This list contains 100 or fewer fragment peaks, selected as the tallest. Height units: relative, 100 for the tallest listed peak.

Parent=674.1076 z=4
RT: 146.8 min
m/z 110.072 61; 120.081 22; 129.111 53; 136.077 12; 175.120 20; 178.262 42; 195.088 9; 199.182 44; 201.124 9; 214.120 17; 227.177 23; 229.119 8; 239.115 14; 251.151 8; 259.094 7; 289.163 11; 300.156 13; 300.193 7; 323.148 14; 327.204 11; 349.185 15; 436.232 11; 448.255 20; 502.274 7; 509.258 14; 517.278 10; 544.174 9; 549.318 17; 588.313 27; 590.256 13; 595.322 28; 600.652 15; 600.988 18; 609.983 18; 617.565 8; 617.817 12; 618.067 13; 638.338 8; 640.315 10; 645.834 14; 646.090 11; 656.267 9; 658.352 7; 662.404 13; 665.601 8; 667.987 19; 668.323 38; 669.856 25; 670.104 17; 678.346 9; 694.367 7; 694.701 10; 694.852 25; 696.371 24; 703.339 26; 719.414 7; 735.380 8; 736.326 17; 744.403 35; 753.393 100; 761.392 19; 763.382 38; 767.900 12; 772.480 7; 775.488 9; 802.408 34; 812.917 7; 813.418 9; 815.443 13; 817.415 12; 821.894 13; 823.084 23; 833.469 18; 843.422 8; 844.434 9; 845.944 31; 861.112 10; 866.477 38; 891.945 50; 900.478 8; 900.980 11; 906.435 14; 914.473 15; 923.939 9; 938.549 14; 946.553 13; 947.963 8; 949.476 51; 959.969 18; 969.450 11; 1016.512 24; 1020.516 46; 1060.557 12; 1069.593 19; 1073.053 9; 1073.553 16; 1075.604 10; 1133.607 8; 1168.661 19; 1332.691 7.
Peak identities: {"110.072": "immonium H", "120.081": "immonium F", "136.077": "immonium Y", "175.120": "y1", "195.088": "int(GH)", "199.182": "a2", "227.177": "b2", "251.151": "int(HI)", "289.163": "y5-H2O²⁺", "323.148": "int(GQH)", "349.185": "y3", "436.232": "int(LGQH)", "448.255": "y4", "502.274": "y9²⁺", "509.258": "y14³⁺", "549.318": "b5", "595.322": "y5", "609.983": "b16³⁺", "617.565": "y22⁴⁺", "617.817": "y22⁴⁺ 13C", "618.067": "y22⁴⁺ 13C2", "640.315": "y17³⁺", "645.834": "y23⁴⁺", "646.090": "y23⁴⁺ 13C", "662.404": "b6", "669.856": "prec-NH3⁴⁺", "670.104": "prec-NH3⁴⁺ 13C", "694.852": "y13²⁺", "696.371": "y6", "735.380": "y7-H2O", "753.393": "y7", "761.392": "y20³⁺", "763.382": "y14²⁺", "767.900": "b13²⁺", "775.488": "b7", "812.917": "y15²⁺", "813.418": "y15²⁺ 13C", "823.084": "y22³⁺", "845.944": "b15²⁺", "866.477": "y8", "914.473": "b16²⁺", "938.549": "b8", "959.969": "y17²⁺", "1016.512": "y18²⁺", "1060.557": "y10", "1069.593": "b9", "1073.053": "y19²⁺", "1073.553": "y19²⁺ 13C", "1168.661": "b10"}
Likeliest peptide: LLGQHIIYMVHNDVGHLGTFVSSR
Confidence in the match: very strong, 99%
Mods: none
Molecular formula: C121H189N35O33S
Share of listed intensity explained: 53%
Cleavages seen: 20 of 23
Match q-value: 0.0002
Taxon: Rhizobium etli
Residues the ladder does not order: G3-Q4, N12-D13

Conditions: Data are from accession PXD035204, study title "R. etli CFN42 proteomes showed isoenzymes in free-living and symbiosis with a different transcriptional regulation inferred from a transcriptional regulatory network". Sample organism: Rhizobium etli CFN 42. Sample conditions: strain: CFN42; material: bacteroids from root nodules; setting: symbiosis with Phaseolus vulgaris; time: 18 days post-inoculation. The proteins were cleaved with trypsin. Which instrument and fragmentation? LTQ and HCD.